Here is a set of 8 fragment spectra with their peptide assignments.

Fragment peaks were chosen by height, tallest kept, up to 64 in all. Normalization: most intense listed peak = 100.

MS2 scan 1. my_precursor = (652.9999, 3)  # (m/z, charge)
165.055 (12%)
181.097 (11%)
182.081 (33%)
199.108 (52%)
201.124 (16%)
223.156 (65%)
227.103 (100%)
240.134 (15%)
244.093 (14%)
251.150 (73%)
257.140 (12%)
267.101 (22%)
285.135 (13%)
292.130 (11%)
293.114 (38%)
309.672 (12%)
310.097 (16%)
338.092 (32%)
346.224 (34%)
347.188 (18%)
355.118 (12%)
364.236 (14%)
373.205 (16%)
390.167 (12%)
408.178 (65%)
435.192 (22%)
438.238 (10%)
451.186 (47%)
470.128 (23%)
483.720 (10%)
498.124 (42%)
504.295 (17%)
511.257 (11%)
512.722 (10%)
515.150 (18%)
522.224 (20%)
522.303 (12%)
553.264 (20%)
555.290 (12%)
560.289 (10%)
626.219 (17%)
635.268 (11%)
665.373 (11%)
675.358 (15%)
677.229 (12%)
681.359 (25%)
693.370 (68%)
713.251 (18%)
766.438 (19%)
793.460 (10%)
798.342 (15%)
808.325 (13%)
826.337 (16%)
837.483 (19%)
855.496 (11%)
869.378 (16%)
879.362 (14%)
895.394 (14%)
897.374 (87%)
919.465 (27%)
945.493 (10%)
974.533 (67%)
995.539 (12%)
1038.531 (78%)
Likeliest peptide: HLLGTNGPEPM(ox)IKKENY
Match probability: 0.99
Modified residues: oxidation on M11
Precursor error: +0.2 ppm
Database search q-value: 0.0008
Protein match: Mitochondrial import receptor subunit tomm-70 (tomm-70, Q02335)
Position in protein: 511-527
Protein's organism: Caenorhabditis elegans
Precursor neutral mass: 1955.978 Da
Order not fixed by the main ion series: H1-L2, G4-T5, N6-G7, P8-E9, P10-I12, K14-N16
Annotated peaks:
182.081 → y(1)
553.264 → y(4)
681.359 → y(5)
1038.531 → y(8)
251.150 → b(2)
364.236 → b(3)
522.303 → b(5)
693.370 → b(7)
347.188 → b(7)^2+
919.465 → b(9)
974.533 → y(8)-CH4SO
511.257 → y(8)-NH3^2+
346.224 → b(3)-H2O
504.295 → b(5)-H2O
309.672 → b(6)-H2O^2+
675.358 → b(7)-H2O
223.156 → a(2)
665.373 → a(7)

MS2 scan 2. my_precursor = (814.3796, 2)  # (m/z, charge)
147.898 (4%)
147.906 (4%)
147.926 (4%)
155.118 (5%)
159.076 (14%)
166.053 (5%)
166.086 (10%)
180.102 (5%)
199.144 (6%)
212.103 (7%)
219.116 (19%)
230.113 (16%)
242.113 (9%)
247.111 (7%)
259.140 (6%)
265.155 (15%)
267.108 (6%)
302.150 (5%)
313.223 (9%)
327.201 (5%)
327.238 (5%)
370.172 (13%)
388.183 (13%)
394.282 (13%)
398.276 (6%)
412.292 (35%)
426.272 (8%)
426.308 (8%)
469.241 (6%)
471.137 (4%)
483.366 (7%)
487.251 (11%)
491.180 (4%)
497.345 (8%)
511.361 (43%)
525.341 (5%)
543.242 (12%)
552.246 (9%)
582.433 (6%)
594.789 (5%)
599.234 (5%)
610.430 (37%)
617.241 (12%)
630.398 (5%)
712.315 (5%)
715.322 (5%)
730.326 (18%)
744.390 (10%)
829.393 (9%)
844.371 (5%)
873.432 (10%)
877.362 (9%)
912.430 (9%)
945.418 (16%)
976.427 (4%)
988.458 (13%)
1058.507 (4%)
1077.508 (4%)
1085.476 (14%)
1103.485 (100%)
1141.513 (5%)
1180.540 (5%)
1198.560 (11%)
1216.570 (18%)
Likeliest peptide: SATQVKEEDDLM(ox)VF
Match probability: 0.99
Modified residues: oxidation on M12
Precursor error: -0.0 ppm
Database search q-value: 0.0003
Precursor neutral mass: 1626.745 Da
Order not fixed by the main ion series: S1-A2, T3-Q4, K6-E7
Annotated peaks:
166.086 → y(1)
265.155 → y(2)
1141.513 → y(9)
159.076 → b(2)
388.183 → b(4)
487.251 → b(5)
744.390 → b(7)
873.432 → b(8)
988.458 → b(9)
1103.485 → b(10)
552.246 → b(10)^2+
1216.570 → b(11)
1077.508 → y(9)-CH4SO
242.113 → b(3)-H2O
370.172 → b(4)-H2O
469.241 → b(5)-H2O
1085.476 → b(10)-H2O
543.242 → b(10)-H2O^2+
1198.560 → b(11)-H2O
212.103 → int(TQ-H2O)
219.116 → int(M(ox)V-CO)
230.113 → int(TQ)
247.111 → int(M(ox)V)
491.180 → int(DDLM(ox))

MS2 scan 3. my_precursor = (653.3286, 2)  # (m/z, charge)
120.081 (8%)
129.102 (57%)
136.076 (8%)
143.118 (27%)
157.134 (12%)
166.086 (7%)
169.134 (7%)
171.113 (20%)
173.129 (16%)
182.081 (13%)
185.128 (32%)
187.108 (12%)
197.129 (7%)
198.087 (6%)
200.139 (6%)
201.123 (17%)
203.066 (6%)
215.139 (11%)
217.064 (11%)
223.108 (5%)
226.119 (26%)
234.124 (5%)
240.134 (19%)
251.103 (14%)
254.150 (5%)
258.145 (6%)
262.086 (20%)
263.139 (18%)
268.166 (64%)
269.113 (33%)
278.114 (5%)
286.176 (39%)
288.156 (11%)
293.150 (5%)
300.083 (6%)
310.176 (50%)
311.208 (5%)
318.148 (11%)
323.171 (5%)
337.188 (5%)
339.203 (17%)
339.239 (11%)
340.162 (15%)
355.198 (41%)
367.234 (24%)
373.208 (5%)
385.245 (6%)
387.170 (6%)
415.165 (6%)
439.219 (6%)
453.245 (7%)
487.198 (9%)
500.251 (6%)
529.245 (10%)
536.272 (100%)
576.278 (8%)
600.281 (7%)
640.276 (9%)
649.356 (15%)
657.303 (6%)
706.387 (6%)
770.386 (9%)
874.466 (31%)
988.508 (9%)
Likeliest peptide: GLM(ox)NPQIPEKY
Match probability: 0.99
Modified residues: oxidation on M3
Precursor error: -0.6 ppm
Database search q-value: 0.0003
Protein match: Probable medium-chain specific acyl-CoA dehydrogenase 10, mitochondrial (acdh-10, Q22347)
Position in protein: 75-85
Protein's organism: Caenorhabditis elegans
Precursor neutral mass: 1304.643 Da
Order not fixed by the main ion series: G1-L2
Annotated peaks:
182.081 → y(1)
310.176 → y(2)
439.219 → y(3)
536.272 → y(4)
649.356 → y(5)
874.466 → y(7)
988.508 → y(8)
171.113 → b(2)
318.148 → b(3)
529.245 → b(5)
657.303 → b(6)
770.386 → b(7)
293.150 → y(2)-NH3
254.150 → b(3)-CH4SO
415.165 → b(4)-NH3
640.276 → b(6)-NH3
706.387 → b(7)-CH4SO
143.118 → a(2)
337.188 → int(PEK-H2O)
339.203 → int(PQI)
340.162 → int(NPQ)
355.198 → int(PEK)
453.245 → int(NPQI)
487.198 → int(M(ox)NPQ)
136.076 → Y immonium

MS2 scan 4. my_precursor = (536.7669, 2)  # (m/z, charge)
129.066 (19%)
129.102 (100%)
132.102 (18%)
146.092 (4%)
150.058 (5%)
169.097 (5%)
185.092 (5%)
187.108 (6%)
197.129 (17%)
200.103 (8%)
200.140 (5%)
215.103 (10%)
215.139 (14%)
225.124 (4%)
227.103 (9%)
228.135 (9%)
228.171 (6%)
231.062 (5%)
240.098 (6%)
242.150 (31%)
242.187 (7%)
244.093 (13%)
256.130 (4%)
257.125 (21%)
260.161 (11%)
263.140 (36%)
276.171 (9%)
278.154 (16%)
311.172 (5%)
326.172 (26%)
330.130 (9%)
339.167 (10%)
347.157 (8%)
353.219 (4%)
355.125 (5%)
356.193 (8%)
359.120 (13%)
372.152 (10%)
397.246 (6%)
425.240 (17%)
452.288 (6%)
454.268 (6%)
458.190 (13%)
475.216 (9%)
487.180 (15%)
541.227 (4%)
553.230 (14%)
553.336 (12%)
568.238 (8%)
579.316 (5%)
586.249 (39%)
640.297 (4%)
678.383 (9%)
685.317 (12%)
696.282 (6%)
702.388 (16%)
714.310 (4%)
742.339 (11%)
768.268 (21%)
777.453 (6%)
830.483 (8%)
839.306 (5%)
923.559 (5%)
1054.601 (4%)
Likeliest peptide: VDDQQVGAQL
Match probability: 0.99
Modified residues: none
Precursor error: -0.4 ppm
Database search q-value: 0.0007
Protein match: Synaptonemal complex protein 4 (syp-4, Q9N5K3)
Position in protein: 466-475
Protein's organism: Caenorhabditis elegans
Precursor neutral mass: 1071.519 Da
Order not fixed by the main ion series: V1-D2
Annotated peaks:
132.102 → y(1)
260.161 → y(2)
215.103 → b(2)
330.130 → b(3)
458.190 → b(4)
586.249 → b(5)
685.317 → b(6)
742.339 → b(7)
242.150 → y(2)-H2O
568.238 → b(5)-H2O
187.108 → a(2)

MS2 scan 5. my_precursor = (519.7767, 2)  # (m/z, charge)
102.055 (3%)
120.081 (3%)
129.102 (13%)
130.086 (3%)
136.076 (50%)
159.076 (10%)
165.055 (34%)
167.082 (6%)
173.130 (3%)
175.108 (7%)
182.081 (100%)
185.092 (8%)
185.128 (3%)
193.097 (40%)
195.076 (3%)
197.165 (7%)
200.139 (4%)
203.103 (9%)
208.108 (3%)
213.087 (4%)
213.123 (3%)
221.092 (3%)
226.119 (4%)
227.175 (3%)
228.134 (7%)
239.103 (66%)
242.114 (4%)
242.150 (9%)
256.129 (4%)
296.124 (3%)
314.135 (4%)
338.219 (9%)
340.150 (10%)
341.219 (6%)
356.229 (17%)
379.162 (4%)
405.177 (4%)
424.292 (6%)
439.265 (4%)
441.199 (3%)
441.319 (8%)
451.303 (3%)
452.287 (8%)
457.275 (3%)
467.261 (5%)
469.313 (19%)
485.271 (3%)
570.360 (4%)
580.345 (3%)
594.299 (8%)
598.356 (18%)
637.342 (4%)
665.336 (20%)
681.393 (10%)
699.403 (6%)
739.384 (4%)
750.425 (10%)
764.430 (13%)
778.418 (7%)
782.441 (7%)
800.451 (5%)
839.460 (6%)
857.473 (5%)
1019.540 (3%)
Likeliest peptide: KNLLETTGY
Match probability: 0.99
Modified residues: none
Precursor error: -0.5 ppm
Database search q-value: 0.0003
Protein match: RRM domain-containing protein (hrpr-1, Q9NLD1)
Position in protein: 162-170
Protein's organism: Caenorhabditis elegans
Precursor neutral mass: 1037.539 Da
Order not fixed by the main ion series: K1-L3
Annotated peaks:
182.081 → y(1)
239.103 → y(2)
340.150 → y(3)
441.199 → y(4)
356.229 → b(3)
469.313 → b(4)
598.356 → b(5)
699.403 → b(6)
800.451 → b(7)
857.473 → b(8)
221.092 → y(2)-H2O
226.119 → b(2)-NH3
338.219 → b(3)-H2O
451.303 → b(4)-H2O
452.287 → b(4)-NH3
580.345 → b(5)-H2O
681.393 → b(6)-H2O
782.441 → b(7)-H2O
839.460 → b(8)-H2O
441.319 → a(4)
570.360 → a(5)
159.076 → int(TG)
175.108 → int(TT-CO)
185.092 → int(TT-H2O)
200.139 → int(NL-CO)
203.103 → int(TT)
227.175 → int(LL)
228.134 → int(NL)
341.219 → int(NLL)
102.055 → E immonium
136.076 → Y immonium

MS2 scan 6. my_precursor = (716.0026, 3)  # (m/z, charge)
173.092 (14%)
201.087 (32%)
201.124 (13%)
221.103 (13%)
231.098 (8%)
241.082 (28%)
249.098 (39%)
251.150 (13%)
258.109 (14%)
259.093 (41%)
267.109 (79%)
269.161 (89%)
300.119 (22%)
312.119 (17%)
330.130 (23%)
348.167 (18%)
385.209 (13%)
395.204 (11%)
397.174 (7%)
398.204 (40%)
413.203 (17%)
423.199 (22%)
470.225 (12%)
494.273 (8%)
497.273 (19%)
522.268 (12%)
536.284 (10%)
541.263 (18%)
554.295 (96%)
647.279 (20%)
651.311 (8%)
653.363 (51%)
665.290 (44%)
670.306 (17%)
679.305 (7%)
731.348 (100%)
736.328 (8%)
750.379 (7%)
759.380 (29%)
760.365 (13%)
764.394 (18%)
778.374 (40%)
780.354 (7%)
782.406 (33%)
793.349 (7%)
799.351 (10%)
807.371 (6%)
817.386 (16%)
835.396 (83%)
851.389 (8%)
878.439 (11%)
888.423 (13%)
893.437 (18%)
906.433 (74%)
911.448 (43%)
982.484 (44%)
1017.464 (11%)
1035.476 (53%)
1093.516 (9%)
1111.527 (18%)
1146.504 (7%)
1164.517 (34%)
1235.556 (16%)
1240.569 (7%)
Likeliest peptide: EHVPSDIGAEEAEEVGVEHL
Match probability: 0.99
Modified residues: none
Precursor error: -0.1 ppm
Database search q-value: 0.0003
Protein match: 26S proteasome non-ATPase regulatory subunit 7 (rpn-8, O61792)
Position in protein: 189-208
Protein's organism: Caenorhabditis elegans
Precursor neutral mass: 2144.986 Da
Order not fixed by the main ion series: E1-H2, V3-D6, H19-L20
Annotated peaks:
269.161 → y(2)
398.204 → y(3)
497.273 → y(4)
554.295 → y(5)
653.363 → y(6)
782.406 → y(7)
911.448 → y(8)
982.484 → y(9)
1111.527 → y(10)
1240.569 → y(11)
267.109 → b(2)
665.290 → b(6)
778.374 → b(7)
835.396 → b(8)
906.433 → b(9)
1035.476 → b(10)
1164.517 → b(11)
1235.556 → b(12)
251.150 → y(2)-H2O
536.284 → y(5)-H2O
764.394 → y(7)-H2O
893.437 → y(8)-H2O
1093.516 → y(10)-H2O
249.098 → b(2)-H2O
348.167 → b(3)-H2O
647.279 → b(6)-H2O
760.365 → b(7)-H2O
817.386 → b(8)-H2O
888.423 → b(9)-H2O
1017.464 → b(10)-H2O
1146.504 → b(11)-H2O
750.379 → a(7)
878.439 → a(9)
173.092 → int(AE-CO)
201.087 → int(AE)
231.098 → int(EE-CO)
241.082 → int(EE-H2O)
258.109 → int(GAE)
259.093 → int(EE)
300.119 → int(PSD)
312.119 → int(AEE-H2O)
330.130 → int(AEE)
385.209 → int(EVGV)
413.203 → int(PSDI)
423.199 → int(GVEH)
470.225 → int(PSDIG)
541.263 → int(PSDIGA)

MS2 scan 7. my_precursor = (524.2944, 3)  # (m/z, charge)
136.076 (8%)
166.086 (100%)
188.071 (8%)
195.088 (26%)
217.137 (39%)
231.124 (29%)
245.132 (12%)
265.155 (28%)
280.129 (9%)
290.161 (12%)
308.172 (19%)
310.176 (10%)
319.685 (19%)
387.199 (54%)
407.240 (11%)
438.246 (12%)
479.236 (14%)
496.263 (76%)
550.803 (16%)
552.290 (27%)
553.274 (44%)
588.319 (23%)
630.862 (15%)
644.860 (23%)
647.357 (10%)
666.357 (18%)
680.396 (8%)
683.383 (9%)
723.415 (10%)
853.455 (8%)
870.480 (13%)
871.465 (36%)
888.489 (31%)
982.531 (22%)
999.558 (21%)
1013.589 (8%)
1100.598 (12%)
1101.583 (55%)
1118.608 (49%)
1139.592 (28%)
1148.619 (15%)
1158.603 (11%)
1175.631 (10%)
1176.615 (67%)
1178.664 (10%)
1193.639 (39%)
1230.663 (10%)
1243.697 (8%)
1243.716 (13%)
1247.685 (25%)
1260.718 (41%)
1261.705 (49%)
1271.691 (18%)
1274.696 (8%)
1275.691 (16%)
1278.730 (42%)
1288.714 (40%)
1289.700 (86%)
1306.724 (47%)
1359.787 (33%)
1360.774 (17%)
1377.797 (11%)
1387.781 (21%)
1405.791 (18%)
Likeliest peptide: QGLRDITSKHGIVF
Match probability: 0.90
Modified residues: none
Precursor error: -0.9 ppm
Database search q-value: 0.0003
Protein match: Probable 4-aminobutyrate aminotransferase, mitochondrial (gta-1, Q21217)
Position in protein: 294-307
Protein's organism: Caenorhabditis elegans
Precursor neutral mass: 1569.861 Da
Order not fixed by the main ion series: Q1-I6, T7-S8, H10-G11
Annotated peaks:
166.086 → y(1)
265.155 → y(2)
888.489 → y(8)
683.383 → b(6)
871.465 → b(8)
999.558 → b(9)
1193.639 → b(11)
1306.724 → b(12)
1405.791 → b(13)
870.480 → y(8)-H2O
438.246 → b(4)-NH3
552.290 → b(5)-H2O
553.274 → b(5)-NH3
666.357 → b(6)-NH3
853.455 → b(8)-H2O
982.531 → b(9)-NH3
1118.608 → b(10)-H2O
1175.631 → b(11)-H2O
1176.615 → b(11)-NH3
588.319 → b(11)-H2O^2+
1288.714 → b(12)-H2O
1289.700 → b(12)-NH3
644.860 → b(12)-H2O^2+
1387.781 → b(13)-H2O
1278.730 → a(12)
1377.797 → a(13)
195.088 → int(HG)
308.172 → int(HGI)
407.240 → int(HGIV)

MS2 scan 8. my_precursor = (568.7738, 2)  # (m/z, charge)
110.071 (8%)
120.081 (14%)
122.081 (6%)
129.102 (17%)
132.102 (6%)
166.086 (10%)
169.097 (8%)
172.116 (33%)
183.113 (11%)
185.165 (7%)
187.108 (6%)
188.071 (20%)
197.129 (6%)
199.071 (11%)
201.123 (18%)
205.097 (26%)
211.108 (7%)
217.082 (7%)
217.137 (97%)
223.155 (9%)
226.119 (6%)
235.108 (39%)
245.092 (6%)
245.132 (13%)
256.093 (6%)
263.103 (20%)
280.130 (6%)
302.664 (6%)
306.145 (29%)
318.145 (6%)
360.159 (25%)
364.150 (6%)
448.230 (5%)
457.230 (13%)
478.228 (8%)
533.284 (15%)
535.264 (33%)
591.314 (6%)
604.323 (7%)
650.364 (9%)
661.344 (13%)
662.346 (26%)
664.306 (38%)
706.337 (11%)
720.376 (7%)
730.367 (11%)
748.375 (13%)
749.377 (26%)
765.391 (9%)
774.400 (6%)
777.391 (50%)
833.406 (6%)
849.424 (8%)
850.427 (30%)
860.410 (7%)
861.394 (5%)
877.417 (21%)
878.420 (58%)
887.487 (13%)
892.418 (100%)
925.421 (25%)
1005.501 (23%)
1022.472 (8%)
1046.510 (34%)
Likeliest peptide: MLDLESSRW
Match probability: 0.99
Modified residues: none
Precursor error: -0.1 ppm
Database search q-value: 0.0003
Protein match: RRM domain-containing protein (CELE_T07F10.3, Q22318)
Position in protein: 336-344
Protein's organism: Caenorhabditis elegans
Precursor neutral mass: 1135.533 Da
Order not fixed by the main ion series: S7-R8
Annotated peaks:
205.097 → y(1)
448.230 → y(3)
535.264 → y(4)
664.306 → y(5)
777.391 → y(6)
892.418 → y(7)
1005.501 → y(8)
245.132 → b(2)
360.159 → b(3)
217.137 → a(2)

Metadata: organism=Caenorhabditis elegans. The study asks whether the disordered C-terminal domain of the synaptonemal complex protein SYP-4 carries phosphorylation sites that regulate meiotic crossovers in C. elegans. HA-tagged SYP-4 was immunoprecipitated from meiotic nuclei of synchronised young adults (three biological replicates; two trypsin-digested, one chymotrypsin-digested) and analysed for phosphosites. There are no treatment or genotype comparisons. Proteolysis was carried out with chymotrypsin.